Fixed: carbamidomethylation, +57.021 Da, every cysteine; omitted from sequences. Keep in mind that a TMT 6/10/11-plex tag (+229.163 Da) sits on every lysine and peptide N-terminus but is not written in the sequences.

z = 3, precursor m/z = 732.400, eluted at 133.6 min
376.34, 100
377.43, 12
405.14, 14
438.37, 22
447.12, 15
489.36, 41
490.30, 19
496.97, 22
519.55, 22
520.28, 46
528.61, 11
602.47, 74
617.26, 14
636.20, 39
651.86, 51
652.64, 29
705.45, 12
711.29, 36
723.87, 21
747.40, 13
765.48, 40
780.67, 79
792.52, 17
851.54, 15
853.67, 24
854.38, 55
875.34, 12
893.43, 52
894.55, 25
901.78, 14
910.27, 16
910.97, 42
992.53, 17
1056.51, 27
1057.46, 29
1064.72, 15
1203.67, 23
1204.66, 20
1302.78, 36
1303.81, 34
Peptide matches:
* ATGYGLTYFVQEM[Oxidation]LK (confidence 99%)
Modified residues: oxidation on M13
Elemental formula: C96[13C]8H161N19[15N]2O28S
Calculated monoisotopic mass: 2194.1750 Da
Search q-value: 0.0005
Precursor neutral mass: 2194.178 Da
Termini: one end was not made by the enzyme
Stretches of unproven order: A1-L6, T7-Y8, V10-Q11
Annotated peaks:
376.34, 100 (y1)
377.43, 12 (y1 M+1)
405.14, 14 (n/a)
438.37, 22 (n/a)
447.12, 15 (b7^2 or y5^2)
489.36, 41 (y2)
490.30, 19 (n/a)
496.97, 22 (y6^2)
519.55, 22 (n/a)
520.28, 46 (n/a)
528.61, 11 (b8^2)
602.47, 74 (b9^2)
617.26, 14 (n/a)
636.20, 39 (y3)
651.86, 51 (y8^2 or b10^2)
652.64, 29 (n/a)
705.45, 12 (n/a)
711.29, 36 (n/a)
723.87, 21 (n/a)
747.40, 13 (y4-H2O)
765.48, 40 (y4)
780.67, 79 (b12^2)
792.52, 17 (b6)
851.54, 15 (n/a)
853.67, 24 (n/a)
854.38, 55 (b13^2)
875.34, 12 (n/a)
893.43, 52 (y5 or b7)
894.55, 25 (n/a)
901.78, 14 (n/a)
910.27, 16 (n/a)
910.97, 42 (n/a)
992.53, 17 (y6)
1056.51, 27 (b8)
1057.46, 29 (n/a)
1064.72, 15 (n/a)
1203.67, 23 (b9)
1204.66, 20 (b9 M+1)
1302.78, 36 (y8 or b10)
1303.81, 34 (n/a)

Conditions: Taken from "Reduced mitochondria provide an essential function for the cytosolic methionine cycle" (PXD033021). Species sampled: Paratrimastix pyriformis. Conditions of this sample: material: cells; tmt channels: differential centrifugation subcellular fractions (LOPIT). The proteins had been digested by trypsin. Peptides were fragmented with CID and the spectra were recorded on Orbitrap Fusion. Low-resolution MS/MS; allow 0.5 m/z on fragment masses.